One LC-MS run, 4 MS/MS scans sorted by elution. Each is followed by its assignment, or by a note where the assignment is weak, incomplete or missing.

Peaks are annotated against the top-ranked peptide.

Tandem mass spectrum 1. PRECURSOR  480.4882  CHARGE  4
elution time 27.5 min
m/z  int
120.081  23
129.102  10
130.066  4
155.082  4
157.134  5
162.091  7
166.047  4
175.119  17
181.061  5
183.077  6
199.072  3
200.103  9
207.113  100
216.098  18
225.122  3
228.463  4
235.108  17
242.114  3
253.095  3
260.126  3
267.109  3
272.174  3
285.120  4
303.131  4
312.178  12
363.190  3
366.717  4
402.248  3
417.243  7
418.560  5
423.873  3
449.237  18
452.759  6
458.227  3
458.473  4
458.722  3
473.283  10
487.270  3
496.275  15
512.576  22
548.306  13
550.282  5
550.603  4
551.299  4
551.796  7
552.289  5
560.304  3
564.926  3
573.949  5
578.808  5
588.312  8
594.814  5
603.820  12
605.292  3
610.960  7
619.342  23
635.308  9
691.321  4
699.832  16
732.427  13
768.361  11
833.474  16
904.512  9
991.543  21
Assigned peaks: y1 (175.119), b2-NH3 (183.077), b2 (200.103), y6(2+) (363.190), y3 (402.248), y10(3+) (423.873), y4 (473.283), y12(3+) (512.576), y14(3+) (573.949), y5 (588.312), y10(2+) (635.308), y11-NH3(2+) (691.321), y11(2+) (699.832), y12(2+) (768.361)
Likeliest peptide: AQALHEMREQHDAQVR - 99%
Molecular formula: C78H127N29O26S
Neutral mass: 1917.924 Da
Cleavage: one end was not made by the enzyme

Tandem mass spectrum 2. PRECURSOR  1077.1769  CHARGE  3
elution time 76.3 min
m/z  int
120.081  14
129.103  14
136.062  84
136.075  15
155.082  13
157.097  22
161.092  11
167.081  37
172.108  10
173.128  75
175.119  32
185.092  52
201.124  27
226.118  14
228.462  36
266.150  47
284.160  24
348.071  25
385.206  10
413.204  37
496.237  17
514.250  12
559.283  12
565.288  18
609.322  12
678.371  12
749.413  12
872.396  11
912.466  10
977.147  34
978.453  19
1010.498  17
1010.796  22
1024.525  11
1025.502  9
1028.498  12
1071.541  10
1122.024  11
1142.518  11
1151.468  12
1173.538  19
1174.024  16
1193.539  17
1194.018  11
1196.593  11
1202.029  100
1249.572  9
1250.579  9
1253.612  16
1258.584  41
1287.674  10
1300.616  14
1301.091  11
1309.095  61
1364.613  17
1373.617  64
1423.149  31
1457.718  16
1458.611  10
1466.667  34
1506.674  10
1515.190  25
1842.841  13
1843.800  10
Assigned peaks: none made
Likeliest peptide: unknown
Neutral mass: 3228.509 Da

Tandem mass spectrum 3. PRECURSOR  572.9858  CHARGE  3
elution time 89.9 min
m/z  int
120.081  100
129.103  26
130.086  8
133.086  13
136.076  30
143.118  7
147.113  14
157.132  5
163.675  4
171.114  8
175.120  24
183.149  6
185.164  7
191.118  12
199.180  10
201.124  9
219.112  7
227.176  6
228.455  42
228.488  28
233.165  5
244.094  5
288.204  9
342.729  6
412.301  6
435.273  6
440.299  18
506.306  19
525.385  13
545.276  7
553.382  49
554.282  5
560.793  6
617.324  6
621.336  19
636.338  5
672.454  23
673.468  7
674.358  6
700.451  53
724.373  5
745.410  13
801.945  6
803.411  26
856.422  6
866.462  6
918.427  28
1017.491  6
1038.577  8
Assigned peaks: immonium F (120.081), int GL-CO (143.118), int GL (171.114), y1 (175.120), int AF-CO (191.118), int LL-CO (199.180), int AF (219.112), int LL (227.176), y2 (288.204), a4 (412.301), y3 (435.273), b4 (440.299), y4 (506.306), a5 (525.385), b5 (553.382), y5 (621.336), a6 (672.454), y6-H2O (674.358), b6 (700.451), y7 (803.411), y8 (918.427), y9 (1017.491)
Likeliest peptide: RGLLLFVDE(-18.01)ADAFLR - 55% or RGLLLFVDEAD(-18.01)AFLR - 15% or RGLLLFVD(-18.01)EADAFLR - 15%
These differ only in where the modification sits.
Neutral mass: 1715.936 Da

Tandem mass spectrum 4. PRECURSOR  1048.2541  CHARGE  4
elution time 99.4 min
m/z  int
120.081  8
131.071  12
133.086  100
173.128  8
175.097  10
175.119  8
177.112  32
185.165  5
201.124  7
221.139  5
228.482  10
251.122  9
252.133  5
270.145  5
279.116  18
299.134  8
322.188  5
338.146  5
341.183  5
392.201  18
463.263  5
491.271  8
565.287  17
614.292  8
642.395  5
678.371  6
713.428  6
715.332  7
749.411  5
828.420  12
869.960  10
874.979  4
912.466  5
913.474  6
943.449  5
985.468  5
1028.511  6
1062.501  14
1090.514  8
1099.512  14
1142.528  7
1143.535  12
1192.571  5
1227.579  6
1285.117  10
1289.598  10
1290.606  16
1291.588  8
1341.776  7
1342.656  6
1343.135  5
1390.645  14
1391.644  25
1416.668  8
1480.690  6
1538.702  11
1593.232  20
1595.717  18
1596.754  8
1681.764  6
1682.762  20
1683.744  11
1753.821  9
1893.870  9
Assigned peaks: immonium F (120.081), y1 (175.119), a2 (251.122), b2 (279.116), b3 (392.201), b4 (491.271), y10(2+) (614.292), y6 (715.332), y7 (828.420), y8 (943.449), y16(2+) (985.468), y26(3+) (1062.501), y9 (1090.514), y10 (1227.579), y21(2+) (1285.117), y26(2+) (1593.232), y14-H2O (1682.762), y14-NH3 (1683.744)
Likeliest peptide: FMLVLASNQPEQFDWAINDRINEMVHFDLPGQEER with an M+1 precursor - 70% or FMLVLASNQPEQFDWAIN(+0.98)DRINEMVHFDLPGQEER - 10%
Either deamidation, or the instrument picked a heavier isotope.
Neutral mass: 4188.987 Da (M+1 peak)

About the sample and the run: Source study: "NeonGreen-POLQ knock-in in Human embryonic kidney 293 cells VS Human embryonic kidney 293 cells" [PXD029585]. The origin of the sample is Homo sapiens. Pull-down of endogenously NeonGreen-tagged DNA polymerase theta (Polθ) from nuclear extracts of HEK-293T knock-in cells to identify its binding partners, compared with the same beads incubated in extracts of untagged parental HEK cells. The study addresses how Polθ repairs DNA double-strand breaks in mitosis and interacts with homologous recombination proteins; three independent experiments were analysed. Recorded for this sample: strain: HEK-293T; material: nuclear extract; extract: mNeonGreen-Trap immunoprecipitation. Peptides were generated by digestion with trypsin. Precursors were fragmented using HCD; instrument: Orbitrap Exploris 480.